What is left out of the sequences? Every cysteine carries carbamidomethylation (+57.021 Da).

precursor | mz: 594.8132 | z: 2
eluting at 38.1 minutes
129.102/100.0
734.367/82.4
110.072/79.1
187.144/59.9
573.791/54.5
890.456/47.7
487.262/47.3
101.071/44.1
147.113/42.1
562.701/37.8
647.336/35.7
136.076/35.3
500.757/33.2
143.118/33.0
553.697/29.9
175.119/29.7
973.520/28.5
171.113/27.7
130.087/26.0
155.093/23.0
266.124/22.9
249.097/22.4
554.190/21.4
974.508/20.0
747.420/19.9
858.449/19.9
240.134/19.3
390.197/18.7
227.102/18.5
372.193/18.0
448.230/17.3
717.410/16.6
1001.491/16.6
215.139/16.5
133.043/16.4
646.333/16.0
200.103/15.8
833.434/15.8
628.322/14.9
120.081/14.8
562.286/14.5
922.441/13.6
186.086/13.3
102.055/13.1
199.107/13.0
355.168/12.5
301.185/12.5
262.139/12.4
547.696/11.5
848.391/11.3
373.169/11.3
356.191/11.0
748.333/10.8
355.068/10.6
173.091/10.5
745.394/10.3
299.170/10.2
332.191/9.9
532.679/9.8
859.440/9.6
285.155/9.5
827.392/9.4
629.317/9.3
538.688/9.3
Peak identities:
Imm-Q: 101.071
y1-H2O+: 129.102
y1-NH3+: 130.087
a2+: 143.118
y1+: 147.113
b2+: 171.113
y2+: 262.139
internal QGV: 285.155
b3+: 299.170
b4+: 356.191
y3-NH3+: 373.169
y3+: 390.197
y10-H2O++: 500.757
y6+: 647.336
y7+: 734.367
y8+: 833.434
y9+: 890.456
y10-NH3+: 1001.491
Sequences that fit:
- VAQGVSGSIQDK, 99%
Formula: C49H85N15O19
Share of listed intensity explained: 38%
Backbone bonds with an ion: 8 of 11
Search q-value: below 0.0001
Protein match: IMP dehydrogenase/GMP reductase domain-containing protein (DPMN_121150, A0A9D4GLV9)

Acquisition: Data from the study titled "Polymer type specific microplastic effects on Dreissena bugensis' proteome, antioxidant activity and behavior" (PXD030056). The biological material was derived from Dreissena rostriformis bugensis. Experimental condition: material: digestive gland. Digestion enzyme: trypsin. The peptides were measured on Q Exactive HF-X.